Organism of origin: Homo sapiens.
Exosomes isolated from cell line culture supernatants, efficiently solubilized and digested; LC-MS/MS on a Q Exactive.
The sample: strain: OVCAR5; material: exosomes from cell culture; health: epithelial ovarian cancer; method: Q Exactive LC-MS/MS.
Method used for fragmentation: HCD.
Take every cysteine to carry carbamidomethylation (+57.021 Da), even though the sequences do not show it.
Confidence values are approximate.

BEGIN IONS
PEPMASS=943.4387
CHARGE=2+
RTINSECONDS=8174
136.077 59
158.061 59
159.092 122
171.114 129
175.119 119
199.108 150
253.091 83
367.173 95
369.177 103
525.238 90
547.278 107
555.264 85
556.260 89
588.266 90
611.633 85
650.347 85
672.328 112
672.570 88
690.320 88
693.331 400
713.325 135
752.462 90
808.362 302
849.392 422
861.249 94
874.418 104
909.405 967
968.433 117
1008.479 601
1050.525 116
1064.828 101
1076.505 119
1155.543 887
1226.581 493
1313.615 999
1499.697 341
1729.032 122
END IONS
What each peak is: 175.12 -> y1 +R, 693.33 -> y6, 808.36 -> y7 +D, 909.41 -> y8 +T, 1008.48 -> y9 +V, 1155.54 -> y10 +F, 1226.58 -> y11 +A, 1313.62 -> y12 +S, 1499.70 -> y13 +W, 849.39 -> y15(2+) +PT, 369.18 -> b4-18, 713.33 -> b7-18, 171.11 -> PT-28 internal, 199.11 -> PT internal, 690.32 -> PTWSAF internal, 159.09 -> W immonium
Peptide matches:
  TSPTWSAFVTDSSWSAR (99%)
Modified residues: none; Elemental formula: C84H120N22O28; Calculated mass: 1884.8642 Da; Precursor mass error: -0.7 ppm; Matched intensity: 76%; Bond coverage: 10 of 16; From protein: Galectin-3-binding protein (LGALS3BP, Q08380); Residues: 410-426; Stretches of unproven order: T1-S2, P3-T4, S12-A16